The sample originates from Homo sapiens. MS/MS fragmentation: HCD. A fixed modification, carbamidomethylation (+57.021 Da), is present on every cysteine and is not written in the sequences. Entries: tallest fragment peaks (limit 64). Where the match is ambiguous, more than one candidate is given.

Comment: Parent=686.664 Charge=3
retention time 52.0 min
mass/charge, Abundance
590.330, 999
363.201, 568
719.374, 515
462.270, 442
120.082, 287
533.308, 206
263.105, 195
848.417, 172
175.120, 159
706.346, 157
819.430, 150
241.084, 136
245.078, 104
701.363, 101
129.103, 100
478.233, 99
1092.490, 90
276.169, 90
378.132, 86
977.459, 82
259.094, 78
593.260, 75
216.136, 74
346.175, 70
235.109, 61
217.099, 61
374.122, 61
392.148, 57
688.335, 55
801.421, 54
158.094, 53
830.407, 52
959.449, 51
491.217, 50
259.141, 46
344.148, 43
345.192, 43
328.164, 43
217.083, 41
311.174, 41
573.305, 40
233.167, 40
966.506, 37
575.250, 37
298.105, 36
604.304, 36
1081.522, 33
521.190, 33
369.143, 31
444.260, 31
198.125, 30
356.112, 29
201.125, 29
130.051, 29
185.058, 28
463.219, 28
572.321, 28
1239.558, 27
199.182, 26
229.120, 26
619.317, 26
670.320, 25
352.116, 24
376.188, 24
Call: SKFDDLIFDEEEGAVSTR
Probability correct: 99%
PTMs: none | Formula: C89H136N22O34 | Share of listed intensity explained: 91% | Species: Homo sapiens | Residues whose order the peaks leave open: S1-K2, V15-S16
What each peak is: 590.33 = y6, 363.20 = b3, 719.37 = y7, 462.27 = y4, 120.08 = immonium F, 533.31 = y5, 263.11 = internal-FD, 848.42 = y8, 175.12 = y1, 706.35 = b6, 819.43 = b7, 241.08 = internal-EE-18, 245.08 = internal-DE, 701.36 = y7-18, 478.23 = b4, 1092.49 = y10, 276.17 = y2, 378.13 = internal-FDD, 977.46 = y9, 259.09 = internal-EE, 593.26 = b5, 216.14 = b2, 346.18 = b3-17, 235.11 = internal-FD-28, 374.12 = internal-DEE, 392.15 = internal-FDE, 688.34 = b6-18, 801.42 = b7-18, 158.09 = y1-17, 830.41 = y8-18, 959.45 = y9-18, 491.22 = internal-FDDL, 259.14 = y2-17, 344.15 = internal-DDL, 345.19 = b3-18, 217.08 = internal-DE-28, 573.31 = y6-17, 966.51 = b8, 575.25 = b5-18, 1081.52 = b9, 521.19 = internal-FDEE, 444.26 = y4-18, 198.13 = b2-18, 356.11 = internal-DEE-18, 201.13 = internal-DL-28, 572.32 = y6-18, 1239.56 = y11, 229.12 = internal-DL, 376.19 = internal-IFD